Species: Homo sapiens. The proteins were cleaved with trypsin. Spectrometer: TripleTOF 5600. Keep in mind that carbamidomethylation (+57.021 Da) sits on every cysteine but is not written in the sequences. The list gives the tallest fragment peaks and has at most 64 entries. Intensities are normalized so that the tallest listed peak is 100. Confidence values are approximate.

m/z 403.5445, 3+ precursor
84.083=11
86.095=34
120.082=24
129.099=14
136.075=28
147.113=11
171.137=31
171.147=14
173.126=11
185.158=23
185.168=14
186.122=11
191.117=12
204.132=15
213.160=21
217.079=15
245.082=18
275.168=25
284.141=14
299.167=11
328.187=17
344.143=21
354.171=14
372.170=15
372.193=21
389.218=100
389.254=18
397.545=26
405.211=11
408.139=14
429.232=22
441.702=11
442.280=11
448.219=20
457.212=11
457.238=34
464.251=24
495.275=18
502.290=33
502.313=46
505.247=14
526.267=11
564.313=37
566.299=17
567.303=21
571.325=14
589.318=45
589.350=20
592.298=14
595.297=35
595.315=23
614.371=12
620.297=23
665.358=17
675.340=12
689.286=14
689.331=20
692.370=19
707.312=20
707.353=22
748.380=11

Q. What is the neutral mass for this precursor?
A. Neutral mass = 3 × (m/z − 1.00728) = 1207.612 Da.

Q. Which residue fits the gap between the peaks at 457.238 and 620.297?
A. Between the peaks lies a gap of 163.059, matching tyrosine (Y), for which the residue mass is 163.063.

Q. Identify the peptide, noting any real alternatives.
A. LVDEYSLNAGK
Conf.: 99%

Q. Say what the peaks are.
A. 86.095 (immonium L/I), 136.075 (immonium Y), 147.113 (y1), 185.168 (a2), 186.122 (y2-18), 204.132 (y2), 213.160 (b2), 275.168 (y3), 328.187 (b3), 344.143 (int VDE), 372.193 (y4-17), 389.218 (y4), 397.545 (precursor-18^3), 408.139 (int DEY), 429.232 (a4), 457.238 (b4), 502.290 (y5), 571.325 (y6-18), 592.298 (a5), 620.297 (b5), 707.312 (b6)